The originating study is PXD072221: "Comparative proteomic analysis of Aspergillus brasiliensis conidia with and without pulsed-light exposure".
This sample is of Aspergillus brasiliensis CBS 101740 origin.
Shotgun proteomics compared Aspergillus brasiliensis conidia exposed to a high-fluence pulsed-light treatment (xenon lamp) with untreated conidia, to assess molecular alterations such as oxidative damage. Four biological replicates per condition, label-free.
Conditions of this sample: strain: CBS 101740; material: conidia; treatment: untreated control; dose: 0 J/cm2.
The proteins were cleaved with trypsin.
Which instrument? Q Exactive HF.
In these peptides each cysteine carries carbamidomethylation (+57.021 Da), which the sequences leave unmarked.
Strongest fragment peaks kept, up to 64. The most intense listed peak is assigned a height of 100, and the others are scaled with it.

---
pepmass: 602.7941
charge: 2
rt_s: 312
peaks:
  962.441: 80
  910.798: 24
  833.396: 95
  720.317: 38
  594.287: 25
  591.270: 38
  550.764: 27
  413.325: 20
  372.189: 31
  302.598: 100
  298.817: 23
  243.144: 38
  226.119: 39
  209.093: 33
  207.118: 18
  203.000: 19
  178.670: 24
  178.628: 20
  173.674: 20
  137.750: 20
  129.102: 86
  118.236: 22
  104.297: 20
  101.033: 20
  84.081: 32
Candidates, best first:
- NKELEASEER [0.90]
PTMs: none; Molecular formula: C48H81N15O21; Error: +0.4 ppm; Bond coverage: 4 of 9; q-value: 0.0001; Protein: Coatomer subunit delta (ASPBRDRAFT_39296, A0A1L9UR04); Protein positions: 150-159
Labelled peaks:
591.270 → y5
720.317 → y6
833.396 → y7
962.441 → y8
243.144 → b2
372.189 → b3
226.119 → b2-NH3
594.287 → prec-NH3^2+
84.081 → imm(K-NH3)